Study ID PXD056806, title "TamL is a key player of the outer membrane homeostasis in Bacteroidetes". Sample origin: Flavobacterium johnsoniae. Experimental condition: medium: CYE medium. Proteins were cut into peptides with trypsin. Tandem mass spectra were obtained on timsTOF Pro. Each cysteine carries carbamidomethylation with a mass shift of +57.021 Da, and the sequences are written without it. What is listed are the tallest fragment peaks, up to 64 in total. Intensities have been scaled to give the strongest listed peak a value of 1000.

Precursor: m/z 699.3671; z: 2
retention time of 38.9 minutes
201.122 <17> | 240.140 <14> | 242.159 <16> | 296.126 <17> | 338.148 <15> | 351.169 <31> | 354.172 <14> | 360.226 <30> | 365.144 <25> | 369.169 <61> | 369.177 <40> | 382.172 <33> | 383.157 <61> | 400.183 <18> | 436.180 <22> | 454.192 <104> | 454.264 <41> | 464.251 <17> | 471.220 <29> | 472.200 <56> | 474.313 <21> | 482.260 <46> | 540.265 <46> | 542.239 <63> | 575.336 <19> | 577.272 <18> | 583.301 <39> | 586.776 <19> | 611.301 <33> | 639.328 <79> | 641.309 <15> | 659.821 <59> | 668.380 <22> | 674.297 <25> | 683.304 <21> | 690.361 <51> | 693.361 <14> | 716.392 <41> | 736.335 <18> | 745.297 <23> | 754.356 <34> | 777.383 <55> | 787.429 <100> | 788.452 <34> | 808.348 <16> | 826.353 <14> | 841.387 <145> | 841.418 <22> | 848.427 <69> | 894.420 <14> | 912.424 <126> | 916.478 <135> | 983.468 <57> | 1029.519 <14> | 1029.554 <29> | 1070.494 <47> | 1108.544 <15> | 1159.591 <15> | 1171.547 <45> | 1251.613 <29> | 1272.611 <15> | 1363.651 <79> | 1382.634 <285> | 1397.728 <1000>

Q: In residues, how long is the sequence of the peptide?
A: Peptide length = 12 residues.

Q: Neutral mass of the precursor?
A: A neutral mass of 1396.720 Da follows from (m/z − 1.00728) × 2.

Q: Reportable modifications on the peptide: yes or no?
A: Yes, namely cyclisation to pyroglutamate on the N-terminus.

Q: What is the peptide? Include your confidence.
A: [-17.0265]-QKEIEANELNVK (almost certain)

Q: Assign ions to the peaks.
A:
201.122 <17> ? | 240.140 <14> ? | 242.159 <16> ? | 296.126 <17> ? | 338.148 <15> ? | 351.169 <31> b(3)-H2O | 354.172 <14> ? | 360.226 <30> y(3) | 365.144 <25> ? | 369.169 <61> ? | 369.177 <40> b(3) | 382.172 <33> ? | 383.157 <61> ? | 400.183 <18> ? | 436.180 <22> ? | 454.192 <104> ? | 454.264 <41> a(4) | 464.251 <17> b(4)-H2O | 471.220 <29> ? | 472.200 <56> ? | 474.313 <21> ? | 482.260 <46> b(4) | 540.265 <46> ? | 542.239 <63> ? | 575.336 <19> ? | 577.272 <18> ? | 583.301 <39> ? | 586.776 <19> ? | 611.301 <33> b(5) | 639.328 <79> ? | 641.309 <15> ? | 659.821 <59> ? | 668.380 <22> ? | 674.297 <25> ? | 683.304 <21> ? | 690.361 <51> parent-H2O++ | 693.361 <14> ? | 716.392 <41> y(6) | 736.335 <18> ? | 745.297 <23> ? | 754.356 <34> ? | 777.383 <55> ? | 787.429 <100> y(7) | 788.452 <34> ? | 808.348 <16> ? | 826.353 <14> ? | 841.387 <145> ? | 841.418 <22> ? | 848.427 <69> ? | 894.420 <14> ? | 912.424 <126> ? | 916.478 <135> y(8) | 983.468 <57> ? | 1029.519 <14> ? | 1029.554 <29> y(9) | 1070.494 <47> ? | 1108.544 <15> ? | 1159.591 <15> ? | 1171.547 <45> ? | 1251.613 <29> b(11) | 1272.611 <15> ? | 1363.651 <79> ? | 1382.634 <285> ? | 1397.728 <1000> parent

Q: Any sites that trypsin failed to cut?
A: 1 (after K2).

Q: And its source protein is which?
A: Outer membrane protein, cobalt-zinc-cadmium efflux system (SAMN05444388_1216, A0A1M5VY65), residues 251 to 262 (not unique: other genes encoding it, 1).

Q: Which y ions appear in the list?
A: y3, y6, y7, y8 and y9.

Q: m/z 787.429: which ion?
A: The peak at m/z 787.429 is y(7): the last 7 residues (ANELNVK), charge 1+.